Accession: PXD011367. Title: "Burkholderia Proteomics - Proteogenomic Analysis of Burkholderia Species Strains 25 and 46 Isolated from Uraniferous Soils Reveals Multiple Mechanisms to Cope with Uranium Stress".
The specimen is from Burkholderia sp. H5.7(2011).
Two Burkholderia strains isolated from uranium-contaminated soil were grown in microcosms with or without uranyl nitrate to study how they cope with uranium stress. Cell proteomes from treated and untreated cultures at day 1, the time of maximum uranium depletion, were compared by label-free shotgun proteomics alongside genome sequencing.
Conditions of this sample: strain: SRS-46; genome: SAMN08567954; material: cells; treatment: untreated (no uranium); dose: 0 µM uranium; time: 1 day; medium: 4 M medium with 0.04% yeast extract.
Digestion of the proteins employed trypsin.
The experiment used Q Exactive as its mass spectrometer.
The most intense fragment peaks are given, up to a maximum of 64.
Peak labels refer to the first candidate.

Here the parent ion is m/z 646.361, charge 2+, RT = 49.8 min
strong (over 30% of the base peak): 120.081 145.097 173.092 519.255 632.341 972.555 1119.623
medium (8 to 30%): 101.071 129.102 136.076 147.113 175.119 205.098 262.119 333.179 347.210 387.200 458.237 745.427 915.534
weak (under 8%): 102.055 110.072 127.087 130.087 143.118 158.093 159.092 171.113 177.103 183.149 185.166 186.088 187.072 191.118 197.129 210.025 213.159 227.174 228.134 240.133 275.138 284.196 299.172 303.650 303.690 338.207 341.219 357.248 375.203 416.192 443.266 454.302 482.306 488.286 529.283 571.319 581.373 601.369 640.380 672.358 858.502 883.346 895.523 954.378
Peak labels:
- E immonium, 102.055
- F immonium, 120.081
- y1-H2O, 129.102
- y1-NH3, 130.087
- int. GL-CO, 143.118
- a2, 145.097
- y1, 147.113
- W immonium, 159.092
- int. GL, 171.113
- b2, 173.092
- int. FG-CO, 177.103
- int. GE, 187.072
- int. FG, 205.098
- int. LI, 227.174
- int. GGL, 228.134
- int. FGG, 262.119
- int. GLI, 284.196
- y3, 333.179
- int. GGLI, 341.219
- int. FGGL, 375.203
- b5-H2O, 416.192
- y4, 519.255
- b6-H2O, 529.283
- y5, 632.341
- y6, 745.427
- y7, 858.502
- y8, 915.534
- y9, 972.555
- y10, 1119.623
Peptide candidates: {"TAFGGLILWGEK": 0.99}
Modifications: none
Share of listed intensity explained: 77%
Cleavages seen: 9 of 11
From protein: DUF1851 domain-containing protein (E3D37_24110, A0AAX2RLZ6)
Observed mass: 1290.707 Da
Stretches of unproven order: T1-A2, G10-E11